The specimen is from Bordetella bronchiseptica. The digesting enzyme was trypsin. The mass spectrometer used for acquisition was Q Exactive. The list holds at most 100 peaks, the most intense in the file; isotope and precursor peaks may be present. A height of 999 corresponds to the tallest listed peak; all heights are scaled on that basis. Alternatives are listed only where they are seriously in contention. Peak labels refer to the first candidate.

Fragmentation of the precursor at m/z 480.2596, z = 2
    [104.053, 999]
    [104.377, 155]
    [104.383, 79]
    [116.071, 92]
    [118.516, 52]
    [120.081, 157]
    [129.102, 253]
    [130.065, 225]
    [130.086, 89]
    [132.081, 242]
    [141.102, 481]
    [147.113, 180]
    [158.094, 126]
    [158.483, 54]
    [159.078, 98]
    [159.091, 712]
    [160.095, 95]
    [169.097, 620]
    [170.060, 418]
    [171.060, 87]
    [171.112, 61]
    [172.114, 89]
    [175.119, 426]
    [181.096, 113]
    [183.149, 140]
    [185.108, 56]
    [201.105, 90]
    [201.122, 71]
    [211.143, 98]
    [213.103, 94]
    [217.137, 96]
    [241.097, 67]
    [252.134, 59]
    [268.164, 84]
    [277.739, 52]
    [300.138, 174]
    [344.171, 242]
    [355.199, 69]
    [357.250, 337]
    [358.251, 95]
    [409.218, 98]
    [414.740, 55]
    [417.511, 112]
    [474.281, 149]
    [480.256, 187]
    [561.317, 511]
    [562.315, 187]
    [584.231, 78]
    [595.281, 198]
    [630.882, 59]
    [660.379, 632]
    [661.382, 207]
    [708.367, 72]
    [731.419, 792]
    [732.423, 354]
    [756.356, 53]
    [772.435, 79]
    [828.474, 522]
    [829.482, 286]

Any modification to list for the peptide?
None to report.

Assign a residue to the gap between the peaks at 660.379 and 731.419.
Here the gap is 71.040, a match for alanine (A) with its residue mass of 71.037.

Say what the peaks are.
y1: 175.119
y3: 474.281
y4: 561.317
y5: 660.379
y6: 731.419
y7: 828.474
y7²⁺: 414.740
b3: 300.138
y1-NH3: 158.094
y2-NH3: 344.171
a2: 201.105
parent²⁺: 480.256
internal-PA-CO: 141.102
internal-PA: 169.097
internal-AV: 171.112
internal-SL: 201.122
internal-PAV: 268.164
internal-PAVS: 355.199
immonium M: 104.053
immonium W: 159.091
immonium W M+1: 160.095
y5 M+1: 661.382
y6 M+1: 732.423
y7 M+1: 829.482

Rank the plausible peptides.
MPAVSLWR 99%

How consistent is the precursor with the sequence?
The m/z should be 480.2602 in theory, so the error is -1.3 ppm.

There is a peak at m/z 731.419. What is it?
m/z 731.419 is y6: the last 6 residues (AVSLWR), charge 1+.

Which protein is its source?
Ribonucleoside-diphosphate reductase (nrdA, A0A0H3LQT8), residues 542 to 549.